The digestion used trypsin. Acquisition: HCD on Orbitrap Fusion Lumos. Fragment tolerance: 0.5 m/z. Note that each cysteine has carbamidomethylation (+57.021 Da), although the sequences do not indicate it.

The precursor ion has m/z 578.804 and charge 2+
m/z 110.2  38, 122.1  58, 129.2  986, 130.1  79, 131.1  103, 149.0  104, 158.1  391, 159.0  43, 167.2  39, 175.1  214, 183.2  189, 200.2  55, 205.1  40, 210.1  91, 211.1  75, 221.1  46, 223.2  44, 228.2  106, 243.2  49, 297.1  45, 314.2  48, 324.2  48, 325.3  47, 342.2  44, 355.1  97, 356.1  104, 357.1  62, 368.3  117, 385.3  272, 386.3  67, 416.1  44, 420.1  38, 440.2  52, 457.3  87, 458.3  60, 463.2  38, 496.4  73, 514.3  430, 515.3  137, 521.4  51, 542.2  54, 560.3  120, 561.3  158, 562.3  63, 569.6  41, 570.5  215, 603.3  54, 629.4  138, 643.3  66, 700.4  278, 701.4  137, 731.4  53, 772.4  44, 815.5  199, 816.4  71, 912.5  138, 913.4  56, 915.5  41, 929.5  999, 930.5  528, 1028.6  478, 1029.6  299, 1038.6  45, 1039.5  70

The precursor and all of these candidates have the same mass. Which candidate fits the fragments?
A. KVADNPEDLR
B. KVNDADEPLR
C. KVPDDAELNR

Answer: B

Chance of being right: 99%
Annotated peaks: {"y1": 175.1, "y3": 385.3, "y4": 514.3, "y5": 629.4, "y6": 700.4, "y7": 815.5, "y8": 929.5, "y9": 1028.6, "b2": 228.2, "b3": 342.2, "b4": 457.3, "b6": 643.3, "b7": 772.4, "y3-NH3": 368.3, "y4-H2O": 496.4, "y8-NH3": 912.5, "b2-H2O": 210.1, "b3-H2O": 324.2, "b4-NH3": 440.2, "a2": 200.2, "a3": 314.2, "y3 13C": 386.3, "y4 13C": 515.3, "y6 13C": 701.4, "y7 13C": 816.4, "y8-NH3 13C": 913.4, "y8 13C": 930.5, "y9 13C": 1029.6}